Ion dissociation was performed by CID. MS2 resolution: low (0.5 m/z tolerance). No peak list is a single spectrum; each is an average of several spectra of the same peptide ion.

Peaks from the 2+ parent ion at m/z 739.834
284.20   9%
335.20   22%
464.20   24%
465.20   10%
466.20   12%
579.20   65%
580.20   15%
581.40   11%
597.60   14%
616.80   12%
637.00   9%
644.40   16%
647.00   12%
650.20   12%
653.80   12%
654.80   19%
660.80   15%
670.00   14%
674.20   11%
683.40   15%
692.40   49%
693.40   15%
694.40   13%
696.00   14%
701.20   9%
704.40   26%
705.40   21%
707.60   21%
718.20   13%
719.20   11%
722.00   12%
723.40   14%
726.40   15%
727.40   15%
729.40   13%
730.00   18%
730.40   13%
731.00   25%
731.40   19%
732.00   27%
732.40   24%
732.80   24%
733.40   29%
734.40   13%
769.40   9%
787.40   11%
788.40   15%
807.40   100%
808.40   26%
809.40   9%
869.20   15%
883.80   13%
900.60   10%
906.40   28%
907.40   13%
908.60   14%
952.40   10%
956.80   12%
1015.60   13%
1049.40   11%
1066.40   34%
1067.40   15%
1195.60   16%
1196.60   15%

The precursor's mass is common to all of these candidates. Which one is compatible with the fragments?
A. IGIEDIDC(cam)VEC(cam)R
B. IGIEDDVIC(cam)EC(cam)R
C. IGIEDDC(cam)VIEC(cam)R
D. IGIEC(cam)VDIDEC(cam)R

(D)

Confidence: 0.99
Annotated peaks:
- 284.20: b3
- 335.20: y2
- 464.20: y3
- 465.20: y3 isotope
- 579.20: y4
- 580.20: y4 isotope
- 654.80: y10(2+)
- 683.40: y11(2+)
- 692.40: y5
- 693.40: y5 isotope
- 731.00: prec-H2O(2+)
- 769.40: b7-H2O
- 787.40: b7
- 807.40: y6
- 808.40: y6 isotope
- 900.60: b8
- 906.40: y7
- 907.40: y7 isotope
- 1015.60: b9
- 1049.40: y8-NH3
- 1066.40: y8
- 1067.40: y8 isotope
- 1195.60: y9
- 1196.60: y9 isotope